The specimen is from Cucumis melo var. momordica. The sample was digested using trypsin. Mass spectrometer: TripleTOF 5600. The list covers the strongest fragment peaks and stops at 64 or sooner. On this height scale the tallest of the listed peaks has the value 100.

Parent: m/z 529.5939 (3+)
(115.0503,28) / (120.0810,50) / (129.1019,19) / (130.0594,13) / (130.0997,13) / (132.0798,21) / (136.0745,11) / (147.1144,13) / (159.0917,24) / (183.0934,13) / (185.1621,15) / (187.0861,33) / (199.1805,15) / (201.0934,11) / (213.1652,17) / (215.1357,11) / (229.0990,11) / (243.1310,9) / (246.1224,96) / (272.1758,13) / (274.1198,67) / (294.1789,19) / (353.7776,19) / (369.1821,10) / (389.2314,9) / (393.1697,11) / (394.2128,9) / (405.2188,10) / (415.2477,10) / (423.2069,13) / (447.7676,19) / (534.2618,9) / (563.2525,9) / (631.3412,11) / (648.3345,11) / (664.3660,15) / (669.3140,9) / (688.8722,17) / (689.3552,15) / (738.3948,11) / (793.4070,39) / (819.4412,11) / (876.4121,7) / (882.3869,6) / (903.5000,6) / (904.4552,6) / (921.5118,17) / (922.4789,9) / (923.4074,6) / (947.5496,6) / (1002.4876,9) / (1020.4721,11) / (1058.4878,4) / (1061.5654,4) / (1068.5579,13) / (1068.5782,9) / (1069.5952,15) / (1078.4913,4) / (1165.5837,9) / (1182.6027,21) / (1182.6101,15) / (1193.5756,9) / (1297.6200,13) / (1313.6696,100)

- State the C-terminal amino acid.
  Residue: lysine (K).

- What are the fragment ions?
  1313.6696 = y(10), 246.1224 = a(2), 274.1198 = b(2), 120.0810 = imm. F, 793.4070 = y(6), 159.0917 = imm. W, 129.1019 = y(1)-H2O, 294.1789 = y(2), 921.5118 = y(7), 1182.6101 = y(9), 664.3660 = y(5), 147.1144 = y(1), 648.3345 = y(10)-H2O 2+, 405.2188 = y(3)-H2O, 534.2618 = y(4)-NH3, 1068.5782 = y(8), 1165.5837 = y(9)-NH3, 903.5000 = y(7)-H2O, 923.4074 = b(7)

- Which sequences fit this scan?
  {"SWMNFKELQEFK": "99%"}

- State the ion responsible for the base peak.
  m/z 1313.6696 represents y(10), namely the last 10 residues (MNFKELQEFK), charge 1+.

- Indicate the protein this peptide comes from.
  Cysteine proteinase inhibitor (E6C27_scaffold65G001180, A0A5A7SXY4), residues 128 to 139; the same sequence is also encoded elsewhere (other genes: 1).

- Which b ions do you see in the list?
  b2 and b7.